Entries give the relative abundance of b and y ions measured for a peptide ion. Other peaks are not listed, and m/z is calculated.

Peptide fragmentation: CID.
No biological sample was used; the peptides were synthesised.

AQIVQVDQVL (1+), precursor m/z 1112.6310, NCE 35
  412.255 1 "b4"
  540.314 2 "b5"
  639.382 7 "b6"
  701.383 4 "y6"
  754.409 9 "b7"
  800.451 2 "y7"
  882.468 18 "b8"
  981.536 100 "b9"

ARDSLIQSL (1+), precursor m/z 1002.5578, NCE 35
  343.172 64 "b3"
  430.204 14 "b4"
  543.289 21 "b5"
  656.373 36 "b6"
  784.431 93 "b7"
  871.463 100 "b8"
  931.521 7 "y8"

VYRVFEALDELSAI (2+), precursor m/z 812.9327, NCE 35
  290.171 9 "y3"
  403.255 6 "y4"
  419.240 11 "b3"
  518.309 8 "b4"
  532.298 8 "y5"
  547.287 2 "b9^2"
  611.809 24 "b10^2"
  647.325 26 "y6"
  665.377 29 "b5"
  668.351 36 "b11^2"
  681.867 73 "y12^2"
  711.867 61 "b12^2"
  747.385 100 "b13^2"
  760.409 14 "y7"
  763.398 2 "y13^2"
  794.420 45 "b6"
  831.446 6 "y8"
  865.457 21 "b7"
  960.488 14 "y9"
  978.541 71 "b8"
  1093.568 20 "b9"
  1107.557 6 "y10"
  1206.625 3 "y11"
  1222.610 35 "b10"
  1335.694 62 "b11"
  1362.726 17 "y12"
  1422.726 17 "b12"
  1493.763 3 "b13"

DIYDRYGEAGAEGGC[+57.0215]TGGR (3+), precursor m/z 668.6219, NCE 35
  229.118 3 "b2"
  232.140 2 "y2"
  275.624 2 "y5^2"
  289.162 12 "y3"
  332.645 2 "y7^2"
  390.210 17 "y4"
  392.182 3 "b3"
  397.167 10 "y8^2"
  432.685 10 "y9^2"
  461.196 13 "y10^2"
  496.714 12 "y11^2"
  507.209 8 "b4"
  542.241 13 "b9^2"
  550.240 20 "y5"
  561.236 5 "y12^2"
  570.751 32 "b10^2"
  589.746 8 "y13^2"
  606.270 100 "b11^2"
  607.262 57 "y6"
  663.310 2 "b5"
  664.283 59 "y7"
  699.302 65 "b13^2"
  727.813 36 "b14^2"
  749.329 1 "y15^2"
  793.326 46 "y8"
  806.842 7 "y16^2"
  807.828 26 "b15^2"
  826.373 9 "b6"
  858.352 26 "b16^2"
  864.363 8 "y9"
  883.394 4 "b7"
  886.863 19 "b17^2"
  888.374 56 "y17^2"
  915.373 10 "b18^2"
  921.384 12 "y10"
  992.421 2 "y11"
  1012.437 18 "b8"
  1083.474 17 "b9"
  1140.496 10 "b10"
  1211.533 13 "b11"
  1340.575 3 "b12"
  1341.549 2 "y14"

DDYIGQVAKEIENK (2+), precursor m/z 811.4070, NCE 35
  261.156 13 "y2"
  390.198 8 "y3"
  394.124 28 "b3"
  416.232 1 "y7^2"
  465.766 2 "y8^2"
  503.282 17 "y4"
  507.209 8 "b4"
  529.796 2 "y9^2"
  558.306 14 "y10^2"
  560.269 2 "b10^2"
  564.230 4 "b5"
  614.848 23 "y11^2"
  632.325 19 "y5"
  681.333 1 "b12^2"
  692.289 7 "b6"
  696.380 100 "y12^2"
  753.894 55 "y13^2"
  760.420 24 "y6"
  791.357 21 "b7"
  831.457 45 "y7"
  862.394 9 "b8"
  930.525 35 "y8"
  990.489 3 "b9"
  1058.584 10 "y9"
  1115.605 83 "y10"
  1119.532 23 "b10"
  1228.690 9 "y11"
  1232.616 26 "b11"
  1361.658 33 "b12"
  1475.701 8 "b13"

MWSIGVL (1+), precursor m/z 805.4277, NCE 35
  288.192 1 "y3"
  318.127 8 "b2"
  401.276 7 "y4"
  405.159 4 "b3"
  488.308 16 "y5"
  518.243 6 "b4"
  575.265 8 "b5"
  674.333 100 "b6"

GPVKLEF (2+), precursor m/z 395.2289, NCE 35
  155.081 19 "b2"
  166.086 54 "y1"
  254.150 13 "b3"
  295.129 3 "y2"
  312.689 8 "b6^2"
  318.192 5 "y5^2"
  366.718 17 "y6^2"
  382.245 5 "b4"
  408.213 2 "y3"
  495.329 6 "b5"
  536.308 32 "y4"
  624.372 100 "b6"
  635.376 44 "y5"

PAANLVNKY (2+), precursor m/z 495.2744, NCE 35
  169.097 36 "b2"
  182.081 27 "y1"
  240.134 28 "b3"
  310.176 35 "y2"
  354.177 25 "b4"
  404.737 13 "b8^2"
  411.229 1 "y7^2"
  424.219 61 "y3"
  446.748 2 "y8^2"
  467.261 85 "b5"
  523.287 61 "y4"
  566.330 68 "b6"
  636.372 27 "y5"
  680.373 33 "b7"
  750.414 36 "y6"
  808.468 48 "b8"
  821.452 100 "y7"
  892.489 35 "y8"

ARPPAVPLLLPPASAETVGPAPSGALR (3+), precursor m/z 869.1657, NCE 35
  458.292 4 "b9^2"
  514.834 10 "b10^2"
  563.361 2 "b11^2"
  592.357 3 "b6"
  600.346 11 "y6"
  647.406 1 "b13^2"
  671.383 1 "y7"
  690.922 4 "b14^2"
  726.440 6 "b15^2"
  768.436 60 "y8"
  789.418 59 "y17^2"
  790.962 13 "b16^2"
  802.493 2 "b8"
  825.458 72 "y9"
  841.485 22 "b17^2"
  845.960 4 "y18^2"
  891.020 74 "b18^2"
  915.577 4 "b9"
  919.530 100 "b19^2"
  924.526 10 "y10"
  1003.575 18 "b21^2"
  1007.570 3 "y21^2"
  1025.574 5 "y11"
  1028.661 34 "b10"
  1095.618 2 "b23^2"
  1154.616 4 "y12"
  1159.647 2 "b25^2"
  1189.676 2 "y25^2"
  1216.189 4 "b26^2"
  1225.654 2 "y13"
  1480.775 1 "y16"
  1577.828 6 "y17"

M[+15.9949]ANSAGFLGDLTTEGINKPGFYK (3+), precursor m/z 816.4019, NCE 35
  333.123 2 "b3"
  420.155 2 "b4"
  427.232 1 "y7^2"
  491.192 3 "b5"
  512.285 2 "y9^2"
  576.806 1 "y10^2"
  611.319 5 "y5"
  677.854 2 "y12^2"
  695.282 2 "b7"
  734.396 3 "y13^2"
  739.414 2 "y6"
  791.909 5 "y14^2"
  808.366 1 "b8"
  820.420 3 "y15^2"
  853.457 2 "y7"
  876.962 22 "y16^2"
  950.496 15 "y17^2"
  979.007 100 "y18^2"
  980.414 23 "b10"
  1014.525 39 "y19^2"
  1023.562 4 "y9"
  1058.042 54 "y20^2"
  1115.063 59 "y21^2"
  1151.046 7 "b22^2"
  1152.605 2 "y10"

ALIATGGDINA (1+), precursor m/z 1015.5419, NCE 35
  369.250 2 "b4"
  470.297 10 "b5"
  527.319 9 "b6"
  546.252 11 "y6"
  584.340 4 "b7"
  647.299 28 "y7"
  699.367 55 "b8"
  718.337 31 "y8"
  812.451 100 "b9"
  831.421 7 "y9"
  926.494 73 "b10"
  944.505 2 "y10"

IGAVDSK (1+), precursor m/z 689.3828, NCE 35
  234.145 48 "y2"
  242.150 25 "b3"
  341.218 19 "b4"
  349.172 89 "y3"
  448.240 39 "y4"
  456.245 100 "b5"
  519.277 44 "y5"
  543.277 36 "b6"
  576.299 38 "y6"

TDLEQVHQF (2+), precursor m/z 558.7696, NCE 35
  166.086 18 "y1"
  217.082 27 "b2"
  265.640 15 "y4^2"
  294.145 58 "y2"
  329.669 2 "y5^2"
  330.166 25 "b3"
  394.190 52 "y6^2"
  412.201 5 "b7^2"
  431.204 100 "y3"
  450.732 43 "y7^2"
  459.209 30 "b4"
  476.230 55 "b8^2"
  508.246 12 "y8^2"
  530.272 52 "y4"
  587.267 18 "b5"
  658.331 65 "y5"
  686.336 58 "b6"
  787.373 58 "y6"
  823.394 8 "b7"
  900.457 50 "y7"
  951.453 5 "b8"

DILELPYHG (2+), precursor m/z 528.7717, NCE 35
  229.118 37 "b2"
  342.202 26 "b3"
  358.174 2 "y6^2"
  376.162 2 "y3"
  414.716 54 "y7^2"
  471.245 49 "b4"
  473.214 100 "y4"
  491.256 11 "b8^2"
  584.329 62 "b5"
  586.298 74 "y5"
  715.341 64 "y6"
  828.425 86 "y7"